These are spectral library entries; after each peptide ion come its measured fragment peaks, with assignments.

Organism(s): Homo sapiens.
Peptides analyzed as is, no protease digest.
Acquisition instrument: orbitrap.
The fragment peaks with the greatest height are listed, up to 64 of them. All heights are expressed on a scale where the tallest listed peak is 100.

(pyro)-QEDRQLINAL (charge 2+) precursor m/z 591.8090
110.0714 10
120.0808 36
122.0270 17
124.0808 8
129.1023 17
131.0703 11
132.1019 32 y1
133.0860 100
136.0757 16
155.1179 6
158.0924 16
177.1122 22
177.9991 11
184.0733 14
185.0922 6
186.1124 7
195.0257 11
195.0765 6
197.1285 6
201.1057 15
201.1234 7
203.1212 6
203.1390 10 y2
212.1031 7
213.0872 9 a2
215.1393 8
223.0206 8
229.1005 25
230.1141 9
233.0956 43
240.0978 12
241.0314 7
241.0822 9 b2
243.1338 6
258.1091 12
291.0833 7
330.1477 6
341.1453 13
354.1147 27
358.1429 47
371.1672 10
439.1828 6
459.1913 17
471.2271 9
492.2604 35
512.2101 12 b4
529.2385 6 int. EDRQ
563.3506 7
569.2390 12
587.2476 6
612.2755 6 a5
623.2396 7 b5-NH3
640.2678 46 b5
670.2857 8
698.2804 32
725.3575 22 a6
753.3538 38 b6
838.4384 28 a7
866.4368 18 b7
952.4807 7 a8
980.4800 33 b8
1023.5222 11
1179.4989 8
1182.6626 11
ID confidence: 0.99

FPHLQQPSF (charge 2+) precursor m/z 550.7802
110.0714 33 imm(H)
111.0441 3
116.0706 3
120.0809 100 imm(F)
129.1023 19
132.1019 3
136.0757 25
147.1131 3
157.0970 6 int. PS-CO
166.0863 30 y1
182.0813 3
183.1493 4
184.0734 3
185.0920 9 int. PS
195.1495 3
207.1130 4
211.1442 4
213.1124 4
217.1339 4 a2
220.1528 6
221.1288 6
223.1558 3 int. HL-CO
226.1185 7 int. QP
231.1131 5
235.1082 3 y2-H2O
235.1195 7 int. PH
242.1504 2 int. LQ
249.1603 2
251.1508 6 int. HL
253.1187 5 y2
265.1641 8
273.1117 3
277.1187 10
303.1456 6
317.1758 5
320.6825 3
350.1714 6 y3
361.1987 4
364.1767 4 b3-H2O
379.2096 3 int. HLQ
382.1871 4 b3
405.1540 5
409.2700 3
437.2910 10
445.2585 4
476.2618 4 int. PHLQ
495.2726 3 b4
507.2662 2 int. HLQQ
560.1646 3
594.2595 5
607.2913 8
623.3308 6 b5
640.3580 3
688.4039 5
689.3463 3
691.3137 3
734.3630 3 b6-NH3
751.3878 8 b6
785.4583 3
805.4022 2
839.4391 3
962.5469 10
1016.4806 2
1101.6047 4
ID confidence: 0.99